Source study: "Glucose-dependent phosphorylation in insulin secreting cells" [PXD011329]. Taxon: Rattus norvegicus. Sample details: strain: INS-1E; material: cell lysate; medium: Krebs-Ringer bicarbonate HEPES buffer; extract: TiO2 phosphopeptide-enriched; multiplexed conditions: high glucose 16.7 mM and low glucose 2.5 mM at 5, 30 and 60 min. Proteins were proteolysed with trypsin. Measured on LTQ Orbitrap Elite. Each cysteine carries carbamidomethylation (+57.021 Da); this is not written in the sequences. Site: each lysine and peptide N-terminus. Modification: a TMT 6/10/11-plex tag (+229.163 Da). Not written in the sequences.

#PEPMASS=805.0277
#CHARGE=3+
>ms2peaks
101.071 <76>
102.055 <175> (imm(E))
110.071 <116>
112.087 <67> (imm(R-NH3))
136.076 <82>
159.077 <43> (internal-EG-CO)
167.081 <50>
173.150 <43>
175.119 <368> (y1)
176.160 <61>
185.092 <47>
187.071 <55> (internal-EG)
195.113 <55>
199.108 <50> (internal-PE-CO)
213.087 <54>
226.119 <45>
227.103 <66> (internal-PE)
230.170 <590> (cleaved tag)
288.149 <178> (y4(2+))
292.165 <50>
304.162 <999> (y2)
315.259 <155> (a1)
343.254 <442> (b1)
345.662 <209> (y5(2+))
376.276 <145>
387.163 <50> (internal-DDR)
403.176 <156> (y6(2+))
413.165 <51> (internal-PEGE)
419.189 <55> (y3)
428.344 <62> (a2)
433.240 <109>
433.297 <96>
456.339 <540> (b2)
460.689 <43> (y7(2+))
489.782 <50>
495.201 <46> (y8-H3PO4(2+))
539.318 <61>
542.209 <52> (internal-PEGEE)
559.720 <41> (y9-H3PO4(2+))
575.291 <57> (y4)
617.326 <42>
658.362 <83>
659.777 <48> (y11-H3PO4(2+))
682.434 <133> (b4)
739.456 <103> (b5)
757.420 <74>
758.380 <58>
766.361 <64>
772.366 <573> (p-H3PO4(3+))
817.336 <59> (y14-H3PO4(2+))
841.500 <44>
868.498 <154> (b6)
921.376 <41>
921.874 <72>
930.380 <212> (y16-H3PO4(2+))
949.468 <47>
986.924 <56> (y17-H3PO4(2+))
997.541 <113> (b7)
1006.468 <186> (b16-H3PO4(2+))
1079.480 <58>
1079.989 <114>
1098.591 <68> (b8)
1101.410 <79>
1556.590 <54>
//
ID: LLPEGEETVES[Phospho]DDDRDER
How sure: 99%
Alternative assignments: none
Mods: phosphorylation on S11 | Theoretical neutral mass: 2412.0533 Da | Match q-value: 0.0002 | Source protein: Similar to human chromosome 1 open reading frame 52 (C2h1orf52, A0A8I6AL75) | Organism: Rattus norvegicus | Observed mass: 2412.061 Da | Residues whose order the peaks leave open: P3-E4, V9-S11